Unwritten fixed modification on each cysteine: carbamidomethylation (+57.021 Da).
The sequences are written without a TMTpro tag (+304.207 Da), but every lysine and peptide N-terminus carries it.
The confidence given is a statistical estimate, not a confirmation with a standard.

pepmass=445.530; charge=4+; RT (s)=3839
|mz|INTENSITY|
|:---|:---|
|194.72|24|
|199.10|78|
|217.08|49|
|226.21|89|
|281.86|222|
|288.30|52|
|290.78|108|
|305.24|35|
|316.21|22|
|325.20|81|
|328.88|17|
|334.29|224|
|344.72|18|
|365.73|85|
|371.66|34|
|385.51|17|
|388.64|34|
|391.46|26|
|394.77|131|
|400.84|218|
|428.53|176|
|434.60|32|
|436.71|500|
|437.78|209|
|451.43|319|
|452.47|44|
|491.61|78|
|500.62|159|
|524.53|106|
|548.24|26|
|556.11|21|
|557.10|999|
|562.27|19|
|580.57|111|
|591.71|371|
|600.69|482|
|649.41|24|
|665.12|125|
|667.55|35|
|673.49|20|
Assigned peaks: [(451.43, "y1"), (226.21, "y1 2+"), (580.57, "y2"), (290.78, "y2 2+"), (667.55, "y3"), (334.29, "y3 2+"), (500.62, "b6 2+"), (557.10, "b7 2+"), (600.69, "b8 2+"), (665.12, "b9 2+"), (649.41, "y3-H2O"), (591.71, "b8-H2O 2+"), (452.47, "y1 isotope")]
Best candidate: LNRPLTLSEK (0.95)
PTMs: only the fixed ones | Chemical formula: C67[13C]14H141N17[15N]4O22 | Share of listed intensity explained: 57% | Bonds covered: 4 of 9 | From protein: Aconitate hydratase, mitochondrial (Aco2, Q99KI0) | Organism: Mus musculus | Precursor neutral mass: 1778.091 Da | Stretches of unproven order: L1-T6

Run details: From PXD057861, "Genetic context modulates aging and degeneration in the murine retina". Taxon: Mus musculus. The protease here was trypsin. The instrument in this experiment was Orbitrap Eclipse; ions were fragmented by CID. Low-resolution MS/MS; allow 0.5 m/z on fragment masses.